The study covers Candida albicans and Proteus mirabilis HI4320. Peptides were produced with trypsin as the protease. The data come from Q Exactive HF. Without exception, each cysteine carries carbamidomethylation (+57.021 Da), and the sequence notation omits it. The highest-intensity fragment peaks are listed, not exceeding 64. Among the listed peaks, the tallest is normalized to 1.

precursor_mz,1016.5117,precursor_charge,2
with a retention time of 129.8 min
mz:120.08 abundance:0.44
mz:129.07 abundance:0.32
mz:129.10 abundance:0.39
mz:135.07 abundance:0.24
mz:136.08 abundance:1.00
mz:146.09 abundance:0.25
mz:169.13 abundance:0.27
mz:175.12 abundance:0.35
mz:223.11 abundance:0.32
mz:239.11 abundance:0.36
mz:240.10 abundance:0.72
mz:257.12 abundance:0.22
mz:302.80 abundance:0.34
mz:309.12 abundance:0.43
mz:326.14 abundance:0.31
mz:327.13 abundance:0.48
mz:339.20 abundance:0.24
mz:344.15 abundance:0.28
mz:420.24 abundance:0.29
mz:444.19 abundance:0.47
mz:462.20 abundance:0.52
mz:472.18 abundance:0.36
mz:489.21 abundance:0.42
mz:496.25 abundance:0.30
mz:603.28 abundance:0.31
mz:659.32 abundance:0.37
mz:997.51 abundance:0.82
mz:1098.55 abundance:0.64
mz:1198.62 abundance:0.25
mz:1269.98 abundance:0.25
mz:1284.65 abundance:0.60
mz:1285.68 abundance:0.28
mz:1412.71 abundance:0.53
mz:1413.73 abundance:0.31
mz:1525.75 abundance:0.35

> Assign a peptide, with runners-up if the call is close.
QQSYIQSVTPQIYFSSR, 99%

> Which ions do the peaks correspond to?
120.08 imm(F), 136.08 imm(Y), 175.12 y1, 239.11 b2-H2O, 240.10 b2-NH3, 257.12 b2, 326.14 b3-H2O, 339.20 internal-PQI, 344.15 b3, 489.21 b4-H2O, 496.25 y4, 603.28 b5-NH3, 659.32 y5, 997.51 y8, 1098.55 y9, 1284.65 y11, 1412.71 y12

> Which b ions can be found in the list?
b2 and b3.

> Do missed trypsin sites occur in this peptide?
No site was missed.